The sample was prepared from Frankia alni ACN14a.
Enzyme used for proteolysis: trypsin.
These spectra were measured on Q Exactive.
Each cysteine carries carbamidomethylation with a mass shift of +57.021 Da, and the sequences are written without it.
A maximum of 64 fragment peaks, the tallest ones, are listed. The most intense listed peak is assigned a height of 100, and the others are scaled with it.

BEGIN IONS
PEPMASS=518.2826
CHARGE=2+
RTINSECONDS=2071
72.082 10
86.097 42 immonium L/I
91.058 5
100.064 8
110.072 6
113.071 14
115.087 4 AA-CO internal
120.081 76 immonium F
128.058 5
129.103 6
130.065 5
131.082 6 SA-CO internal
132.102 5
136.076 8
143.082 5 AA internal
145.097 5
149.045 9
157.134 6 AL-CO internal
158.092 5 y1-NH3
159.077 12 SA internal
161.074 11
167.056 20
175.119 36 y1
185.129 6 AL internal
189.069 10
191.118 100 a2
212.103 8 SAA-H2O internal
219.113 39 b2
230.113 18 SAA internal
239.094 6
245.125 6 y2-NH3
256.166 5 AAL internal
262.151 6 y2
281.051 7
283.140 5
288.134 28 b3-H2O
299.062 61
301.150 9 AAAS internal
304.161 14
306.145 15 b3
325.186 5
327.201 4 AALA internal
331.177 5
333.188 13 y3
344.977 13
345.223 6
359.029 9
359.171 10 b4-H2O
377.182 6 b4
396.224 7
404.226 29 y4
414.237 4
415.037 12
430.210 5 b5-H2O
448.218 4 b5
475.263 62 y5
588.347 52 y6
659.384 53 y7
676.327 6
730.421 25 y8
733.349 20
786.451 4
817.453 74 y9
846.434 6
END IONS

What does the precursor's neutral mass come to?
Evaluating 2 × (m/z − 1.00728) gives 1034.551 Da.

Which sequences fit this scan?
AFSAALAAASR
Match confidence: 0.99
Other contenders: -

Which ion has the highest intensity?
At m/z 191.118: a2, corresponding to the first 2 residues (AF), charge 1+, minus CO.

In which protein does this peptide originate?
Macro domain-containing protein (FRAAL0952, Q0RS47), residues 162 to 172.

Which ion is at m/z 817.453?
The signal at m/z 817.453 corresponds to y9, namely the last 9 residues (SAALAAASR), charge 1+.